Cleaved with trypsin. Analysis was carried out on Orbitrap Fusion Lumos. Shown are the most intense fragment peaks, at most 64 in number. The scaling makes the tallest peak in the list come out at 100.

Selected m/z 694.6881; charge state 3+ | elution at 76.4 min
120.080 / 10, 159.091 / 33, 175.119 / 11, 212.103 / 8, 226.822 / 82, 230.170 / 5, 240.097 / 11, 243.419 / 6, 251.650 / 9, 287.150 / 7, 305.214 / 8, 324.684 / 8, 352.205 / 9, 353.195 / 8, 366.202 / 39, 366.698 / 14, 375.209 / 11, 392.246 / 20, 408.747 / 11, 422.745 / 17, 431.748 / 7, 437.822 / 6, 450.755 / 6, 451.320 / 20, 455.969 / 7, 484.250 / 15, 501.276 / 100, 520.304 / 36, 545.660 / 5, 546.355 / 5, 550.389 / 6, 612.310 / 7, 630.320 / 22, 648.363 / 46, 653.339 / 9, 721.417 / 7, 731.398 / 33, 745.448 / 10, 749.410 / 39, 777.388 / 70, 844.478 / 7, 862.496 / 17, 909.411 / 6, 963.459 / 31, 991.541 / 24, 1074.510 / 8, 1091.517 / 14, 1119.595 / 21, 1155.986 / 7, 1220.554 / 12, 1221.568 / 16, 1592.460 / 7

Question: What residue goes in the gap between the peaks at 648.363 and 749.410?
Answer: Gap 101.047: threonine (T), residue mass 101.048.

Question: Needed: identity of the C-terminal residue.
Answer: It is arginine (R).

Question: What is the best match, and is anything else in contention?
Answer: [TMTpro]-SQQTLEQWFEPGTAR
ID confidence: very high, 99%

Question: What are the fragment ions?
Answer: 120.080 [imm(F)], 159.091 [imm(W)], 175.119 [y1], 305.214 [tag ion], 392.246 [b1], 484.250 [y5-NH3], 501.276 [y5], 520.304 [b2], 612.310 [y6-H2O], 630.320 [y6], 648.363 [b3], 721.417 [a4], 731.398 [b4-H2O], 749.410 [b4], 777.388 [y7], 844.478 [b5-H2O], 862.496 [b5], 963.459 [y8], 991.541 [b6], 1091.517 [y9], 1119.595 [b7]

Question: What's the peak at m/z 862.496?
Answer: At m/z 862.496 the ion is b5, which denotes the first 5 residues (SQQTL), charge 1+.

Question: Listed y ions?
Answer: y1, y5, y6, y7, y8 and y9.

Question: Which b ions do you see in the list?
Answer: b1, b2, b3, b4, b5, b6 and b7.